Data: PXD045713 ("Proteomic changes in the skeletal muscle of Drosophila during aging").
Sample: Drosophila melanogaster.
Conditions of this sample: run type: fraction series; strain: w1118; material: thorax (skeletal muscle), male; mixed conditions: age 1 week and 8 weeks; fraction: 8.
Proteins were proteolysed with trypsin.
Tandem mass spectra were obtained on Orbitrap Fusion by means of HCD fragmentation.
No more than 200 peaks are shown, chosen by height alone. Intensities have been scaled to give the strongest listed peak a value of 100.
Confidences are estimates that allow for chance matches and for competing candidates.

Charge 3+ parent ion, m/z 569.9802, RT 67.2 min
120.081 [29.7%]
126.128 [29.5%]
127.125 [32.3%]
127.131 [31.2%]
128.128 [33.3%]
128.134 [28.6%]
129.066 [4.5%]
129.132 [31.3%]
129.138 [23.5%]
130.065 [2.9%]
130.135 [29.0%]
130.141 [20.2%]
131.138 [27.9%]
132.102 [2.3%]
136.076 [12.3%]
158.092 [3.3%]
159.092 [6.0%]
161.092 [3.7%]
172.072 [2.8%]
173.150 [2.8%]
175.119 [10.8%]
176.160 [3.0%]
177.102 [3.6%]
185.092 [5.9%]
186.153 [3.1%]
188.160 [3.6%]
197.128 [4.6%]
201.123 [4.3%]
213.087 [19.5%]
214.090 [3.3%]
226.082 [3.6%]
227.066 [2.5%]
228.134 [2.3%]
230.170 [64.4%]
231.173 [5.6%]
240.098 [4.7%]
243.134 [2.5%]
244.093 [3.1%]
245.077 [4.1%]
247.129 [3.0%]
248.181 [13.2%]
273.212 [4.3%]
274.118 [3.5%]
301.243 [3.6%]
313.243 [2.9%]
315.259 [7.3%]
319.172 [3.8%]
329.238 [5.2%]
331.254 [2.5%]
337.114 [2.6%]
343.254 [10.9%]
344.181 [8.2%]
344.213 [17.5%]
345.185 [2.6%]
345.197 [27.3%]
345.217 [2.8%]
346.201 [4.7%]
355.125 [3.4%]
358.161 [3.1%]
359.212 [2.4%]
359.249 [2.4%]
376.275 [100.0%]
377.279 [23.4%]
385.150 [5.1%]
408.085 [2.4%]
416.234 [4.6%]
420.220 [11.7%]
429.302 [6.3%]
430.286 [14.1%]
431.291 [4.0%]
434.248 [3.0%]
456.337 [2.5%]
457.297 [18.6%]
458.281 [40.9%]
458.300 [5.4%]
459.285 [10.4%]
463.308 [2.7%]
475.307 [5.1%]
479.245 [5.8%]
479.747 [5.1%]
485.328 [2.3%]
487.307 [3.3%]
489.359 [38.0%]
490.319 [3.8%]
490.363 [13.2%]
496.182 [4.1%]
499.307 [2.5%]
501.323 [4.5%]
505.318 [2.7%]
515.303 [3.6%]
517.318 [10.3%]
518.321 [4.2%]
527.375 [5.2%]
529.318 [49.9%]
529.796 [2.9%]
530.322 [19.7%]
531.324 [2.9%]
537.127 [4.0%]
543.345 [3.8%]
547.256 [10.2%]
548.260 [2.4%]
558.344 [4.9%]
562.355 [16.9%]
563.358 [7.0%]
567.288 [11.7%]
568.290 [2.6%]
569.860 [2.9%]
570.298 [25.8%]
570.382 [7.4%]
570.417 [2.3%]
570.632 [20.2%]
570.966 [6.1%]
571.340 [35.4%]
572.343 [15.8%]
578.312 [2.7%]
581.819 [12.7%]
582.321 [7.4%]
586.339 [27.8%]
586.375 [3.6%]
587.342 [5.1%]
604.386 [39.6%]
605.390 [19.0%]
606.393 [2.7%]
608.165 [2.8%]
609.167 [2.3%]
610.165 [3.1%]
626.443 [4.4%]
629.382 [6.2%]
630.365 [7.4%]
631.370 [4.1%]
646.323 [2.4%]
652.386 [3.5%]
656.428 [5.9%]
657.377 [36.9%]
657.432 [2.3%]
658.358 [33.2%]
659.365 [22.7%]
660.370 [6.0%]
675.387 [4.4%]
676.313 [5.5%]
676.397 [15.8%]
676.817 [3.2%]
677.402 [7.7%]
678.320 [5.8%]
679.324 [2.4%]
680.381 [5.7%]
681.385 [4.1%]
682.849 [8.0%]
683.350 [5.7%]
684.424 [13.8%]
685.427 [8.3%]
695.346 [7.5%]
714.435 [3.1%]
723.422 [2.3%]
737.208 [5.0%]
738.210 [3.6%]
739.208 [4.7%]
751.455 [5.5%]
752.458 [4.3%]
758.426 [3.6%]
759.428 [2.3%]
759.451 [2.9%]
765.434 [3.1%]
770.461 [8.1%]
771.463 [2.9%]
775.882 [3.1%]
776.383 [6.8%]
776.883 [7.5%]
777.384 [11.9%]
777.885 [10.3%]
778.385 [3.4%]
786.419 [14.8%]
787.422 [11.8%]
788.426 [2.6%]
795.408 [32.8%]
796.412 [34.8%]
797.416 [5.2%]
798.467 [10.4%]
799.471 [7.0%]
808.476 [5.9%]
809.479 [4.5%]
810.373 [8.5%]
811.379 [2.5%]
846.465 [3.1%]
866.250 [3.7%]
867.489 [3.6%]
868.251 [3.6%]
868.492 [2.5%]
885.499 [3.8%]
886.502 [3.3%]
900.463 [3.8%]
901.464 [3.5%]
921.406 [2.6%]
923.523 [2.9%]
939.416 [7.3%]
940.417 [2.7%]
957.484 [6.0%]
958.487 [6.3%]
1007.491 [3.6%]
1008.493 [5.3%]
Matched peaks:
120.08  imm(F)
126.13  tag reporter
127.13  tag reporter
127.13  tag reporter
128.13  tag reporter
128.13  tag reporter
129.13  tag reporter
129.14  tag reporter
130.14  tag reporter
130.14  tag reporter
131.14  tag reporter
230.17  whole tag
231.17  whole tag iso1
345.20  b1
346.20  b1 iso1
359.25  y1-NH3
376.28  y1
377.28  y1 iso1
430.29  a2
431.29  a2 iso1
458.28  b2
459.29  b2 iso1
489.36  y2
490.36  y2 iso1
501.32  a3
529.32  b3
530.32  b3 iso1
531.32  b3 iso2
586.38  y3-H2O
604.39  y3
605.39  y3 iso1
606.39  y3 iso2
630.37  a4
631.37  a4 iso1
658.36  b4
659.37  b4 iso1
660.37  b4 iso2
751.46  y4
752.46  y4 iso1
758.43  a5
759.43  a5 iso1
786.42  b5
787.42  b5 iso1
788.43  b5 iso2
808.48  y5
809.48  y5 iso1
900.46  b6
901.46  b6 iso1
957.48  b7
958.49  b7 iso1
Best hit: [+229.1629]-DIAEQNGFDIK[+229.1629]
Confidence in the match: 99%
Modifications: a TMT 6/10/11-plex tag on the N-terminus and a TMT 6/10/11-plex tag on K11
Elemental formula: C70[13C]8H124N16[15N]2O24
Theoretical neutral mass: 1706.9245 Da
Precursor error: -3.3 ppm
Matched intensity: 49%
Bonds covered: 10 of 10
Protein match: Beta-ureidopropionase (pyd3, Q6NP10)
Protein's organism: Drosophila melanogaster
Neutral mass: 1706.919 Da
Further peaks fit a co-eluting peptide: [+229.1629]-VEQALEDQFTSGR (3+), giving y1 175.12, y3 319.17, y4 420.22, y5 567.29, b3 586.34, b4 657.38, y6 695.35, b5 770.46, y7 810.37, y8 939.42